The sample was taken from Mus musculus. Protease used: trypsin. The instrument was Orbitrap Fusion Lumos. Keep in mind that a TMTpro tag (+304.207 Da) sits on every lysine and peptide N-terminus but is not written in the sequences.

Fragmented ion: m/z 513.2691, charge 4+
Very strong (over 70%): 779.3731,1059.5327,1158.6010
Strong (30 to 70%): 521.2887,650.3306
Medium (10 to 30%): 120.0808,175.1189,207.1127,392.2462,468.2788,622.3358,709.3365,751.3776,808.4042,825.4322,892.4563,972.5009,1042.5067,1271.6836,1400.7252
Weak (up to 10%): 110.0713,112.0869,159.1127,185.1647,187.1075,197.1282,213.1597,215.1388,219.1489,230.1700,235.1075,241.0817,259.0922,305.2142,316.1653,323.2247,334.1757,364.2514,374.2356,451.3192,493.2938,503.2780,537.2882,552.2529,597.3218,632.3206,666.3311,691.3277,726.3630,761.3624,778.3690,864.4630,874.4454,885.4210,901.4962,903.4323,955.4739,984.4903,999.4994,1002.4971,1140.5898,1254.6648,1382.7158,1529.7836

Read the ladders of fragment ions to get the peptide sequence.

The 4+ precursor at m/z 513.2691 corresponds to a neutral mass of 2049.047 Da.

y series from the C-terminal end, starting value H2O + H+ (19.018):
y1 175.1189: +156.1011 = R
y3 468.2788: +293.1599 = a gap consistent with H + R
y4 597.3218: +129.0430 = E
y5 726.3630: +129.0412 = E
y6 825.4322: +99.0692 = V
y7 972.5009: +147.0687 = F
y8 1059.5327: +87.0318 = S
y9 1158.6010: +99.0683 = V
y10 1271.6836: +113.0826 = L/I
y11 1400.7252: +129.0416 = E
Final y -> MH+: 649.33 = a stretch of undetermined residues

Beginning at a proton (1.007), read the b ions from the N-terminus:
b1 392.2462: +391.2389 = S with the terminal +304.21
b2 521.2887: +129.0425 = E
b3 650.3306: +129.0419 = E
b4 779.3731: +129.0425 = E
b5 892.4563: +113.0832 = L/I

Together the steps give SEEELVSFVEE[gap 293.1599]R, with each open stretch written as its mass. L is written for L/I.

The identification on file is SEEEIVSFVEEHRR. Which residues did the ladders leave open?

293.1599 = HR (calculated 293.160)
The whole peptide comes to 2049.045 Da, against 2049.047 measured.

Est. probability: 99%
Peak annotations: 175.1189 -> y1, 468.2788 -> y3, 597.3218 -> y4, 726.3630 -> y5, 825.4322 -> y6, 972.5009 -> y7, 1059.5327 -> y8, 1158.6010 -> y9, 1271.6836 -> y10, 1400.7252 -> y11, 392.2462 -> b1, 521.2887 -> b2, 650.3306 -> b3, 779.3731 -> b4, 892.4563 -> b5, 709.3365 -> y5-17, 808.4042 -> y6-17, 955.4739 -> y7-17, 1042.5067 -> y8-17, 1140.5898 -> y9-18, 1254.6648 -> y10-17, 1382.7158 -> y11-18, 503.2780 -> b2-18, 632.3206 -> b3-18, 761.3624 -> b4-18, 874.4454 -> b5-18, 364.2514 -> a1, 493.2938 -> a2, 622.3358 -> a3, 751.3776 -> a4, 864.4630 -> a5, 159.1127 -> VS-28 internal, 185.1647 -> IV-28 internal, 187.1075 -> VS internal, 207.1127 -> SF-28 internal, 213.1597 -> IV internal, 235.1075 -> SF internal, 241.0817 -> EE-18 internal, 259.0922 -> EE internal, 316.1653 -> VSF-18 internal, 334.1757 -> VSF internal, 552.2529 -> EEHR internal, 110.0713 -> imm. H, 112.0869 -> imm. R-17, 120.0808 -> imm. F, 305.2142 -> whole tag